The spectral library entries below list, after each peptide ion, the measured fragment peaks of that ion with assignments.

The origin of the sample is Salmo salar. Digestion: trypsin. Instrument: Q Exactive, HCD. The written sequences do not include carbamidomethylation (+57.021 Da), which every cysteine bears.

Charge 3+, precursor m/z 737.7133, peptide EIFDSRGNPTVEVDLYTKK
156.102 : 6
159.077 : 4
159.091 : 5
171.113 : 6
181.096 : 6
187.072 : 7
197.128 : 17
201.123 : 100
201.141 : 6
210.026 : 7
212.139 : 5
215.139 : 71 [a2]
225.124 : 4 [b2-H2O]
229.117 : 33
230.150 : 10
240.133 : 4
242.185 : 5
243.134 : 20 [b2]
263.103 : 4
275.207 : 22 [y2]
286.139 : 10
326.135 : 4 [internal EVD-H2O]
344.144 : 7 [internal EVD]
376.253 : 10 [y3]
388.292 : 10
415.199 : 8
443.211 : 6 [internal VEVD]
484.252 : 5
539.507 : 5
546.793 : 5
547.806 : 5 [y9++]
556.897 : 5
595.295 : 6
600.450 : 7
622.839 : 6
652.403 : 10 [y5]
657.539 : 6
677.303 : 6
681.658 : 5
703.337 : 7
732.050 : 6
767.425 : 20 [y6]
790.407 : 5
805.925 : 7
854.464 : 8
857.383 : 8
858.413 : 6
866.497 : 10 [y7]
869.928 : 7
901.415 : 29 [b8-H2O]
919.427 : 22 [b8]
929.570 : 6
930.567 : 7
985.007 : 7 [y17++]
985.498 : 29
995.533 : 34 [y8]
1059.606 : 19
1072.527 : 7
1094.609 : 8 [y9]
1103.494 : 6
1188.627 : 7
1244.668 : 18
1245.678 : 28
1318.616 : 7
Confidence: 0.99

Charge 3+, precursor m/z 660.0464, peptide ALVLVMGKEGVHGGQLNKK
136.075 : 5
147.076 : 9
147.113 : 10 [y1]
157.134 : 67 [a2]
162.387 : 5
171.709 : 5
177.086 : 5
185.128 : 100 [b2]
185.165 : 37 [internal LV-CO]
186.124 : 11 [internal GK]
203.122 : 6
210.123 : 5
213.159 : 47 [internal LV]
243.145 : 7 [internal NK]
256.018 : 5
256.773 : 5
262.104 : 7
275.208 : 10 [y2]
284.197 : 86 [b3]
315.168 : 6 [internal GKE]
343.161 : 7
351.372 : 5
389.246 : 6 [y3]
397.279 : 12 [b4]
422.691 : 6
495.260 : 9
556.273 : 6
607.297 : 8
636.369 : 7 [y18+++]
658.350 : 8
676.372 : 46 [y13++]
693.215 : 7
732.890 : 10 [y14-H2O++]
741.893 : 59 [y14++]
744.435 : 40 [y7]
791.430 : 34 [y15++]
791.929 : 40 [y15++ isotope]
815.905 : 8
839.445 : 8 [y16-NH3++]
847.978 : 26 [y16++]
848.473 : 34 [y16++ isotope]
881.488 : 26 [y8]
898.005 : 9
1037.584 : 24 [y10]
1071.552 : 8
1166.634 : 12 [y11]
1504.338 : 8
Confidence: 0.99